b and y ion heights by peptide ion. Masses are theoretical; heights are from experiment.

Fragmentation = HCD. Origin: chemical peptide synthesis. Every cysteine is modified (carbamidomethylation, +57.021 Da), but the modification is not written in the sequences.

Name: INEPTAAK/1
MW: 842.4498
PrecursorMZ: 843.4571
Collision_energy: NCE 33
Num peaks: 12
147.113 5 y1
218.150 6 y2
228.134 18 b2
289.187 17 y3
357.177 18 b3
390.235 7 y4
487.287 100 y5
555.277 2 b5
616.330 11 y6
626.314 10 b6
697.352 8 b7
730.373 11 y7

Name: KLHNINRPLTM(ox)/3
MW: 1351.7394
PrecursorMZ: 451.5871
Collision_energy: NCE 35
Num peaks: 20
166.053 100 y1
190.126 2 b3²⁺
242.186 8 b2
247.148 11 b4²⁺
267.101 31 y2
303.690 3 b5²⁺
379.245 16 b3
438.762 17 b7²⁺
477.238 8 y4
487.288 7 b8²⁺
493.288 24 b4
543.830 25 b9²⁺
556.287 5 y9²⁺
594.354 13 b10²⁺
606.372 1 b5
612.830 2 y10²⁺
633.339 5 y5
747.382 17 y6
860.466 3 y7
974.509 2 y8

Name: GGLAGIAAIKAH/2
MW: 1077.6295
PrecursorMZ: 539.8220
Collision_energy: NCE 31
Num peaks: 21
156.077 58 y1
227.114 10 y2
228.134 36 b3
299.171 12 b4
305.687 3 y6²⁺
355.209 15 y3
356.193 18 b5
362.229 3 y7²⁺
390.740 9 y8²⁺
426.259 22 y9²⁺
468.293 11 y4
469.277 8 b6
482.801 4 y10²⁺
539.330 100 y5
610.367 54 y6
723.451 11 y7
724.435 7 b9
780.473 34 y8
851.510 15 y9
852.530 5 b10
923.567 9 b11

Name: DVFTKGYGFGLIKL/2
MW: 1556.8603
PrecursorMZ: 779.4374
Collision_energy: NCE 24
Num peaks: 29
132.102 2 y1
215.103 22 b2
260.197 100 y2
362.171 19 b3
373.281 22 y3
463.219 44 b4
536.759 4 b10²⁺
543.386 14 y5
548.332 8 y10²⁺
591.314 10 b5
593.301 9 b11²⁺
598.856 28 y11²⁺
648.335 10 b6
649.843 7 b12²⁺
672.390 97 y12²⁺
690.455 4 y6
713.890 11 b13²⁺
721.924 41 y13²⁺
747.476 25 y7
811.398 19 b7
910.540 12 y8
967.561 74 y9
1015.488 6 b9
1072.510 14 b10
1095.656 20 y10
1185.594 29 b11
1196.704 16 y11
1298.678 50 b12
1343.772 4 y12

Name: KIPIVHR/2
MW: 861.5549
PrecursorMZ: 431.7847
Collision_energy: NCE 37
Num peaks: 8
175.119 38 y1
242.186 13 b2
311.195 16 y5²⁺
312.178 6 y2
411.246 38 y3
524.330 26 y4
621.383 100 y5
734.467 9 y6

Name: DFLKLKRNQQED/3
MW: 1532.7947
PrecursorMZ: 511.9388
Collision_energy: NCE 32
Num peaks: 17
134.045 56 y1
263.103 44 b2
376.187 6 b3
391.146 2 y3
451.285 2 b7²⁺
459.225 1 y7²⁺
504.282 1 b4
508.306 3 b8²⁺
515.767 9 y8²⁺
572.335 15 b9²⁺
579.815 32 y9²⁺
636.357 100 y10²⁺
700.886 18 b11²⁺
709.891 8 y11²⁺
789.349 2 y6
917.444 2 y7
1030.528 3 y8

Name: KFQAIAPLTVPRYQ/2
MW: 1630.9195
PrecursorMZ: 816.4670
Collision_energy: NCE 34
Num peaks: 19
147.076 36 y1
276.171 10 b2
310.140 2 y2
404.229 11 b3
466.241 2 y3
475.266 18 b4
563.294 24 y4
588.350 11 b5
659.388 8 b6
662.362 8 y5
752.420 5 y13²⁺
763.410 8 y6
876.494 5 y7
973.547 100 y8
1044.584 69 y9
1157.668 27 y10
1228.705 23 y11
1356.763 12 y12
1503.832 3 y13

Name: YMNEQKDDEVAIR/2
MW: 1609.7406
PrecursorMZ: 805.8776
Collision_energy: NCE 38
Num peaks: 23
175.119 60 y1
288.203 15 y2
295.111 37 b2
359.240 34 y3
409.154 24 b3
458.309 35 y4
473.254 11 y8²⁺
537.283 1 y9²⁺
538.197 11 b4
587.351 72 y5
601.804 2 y10²⁺
658.826 9 y11²⁺
666.255 2 b5
702.378 78 y6
724.346 9 y12²⁺
794.350 1 b6
817.405 100 y7
945.500 84 y8
1073.559 36 y9
1153.447 2 b9
1202.601 24 y10
1316.644 34 y11
1447.685 1 y12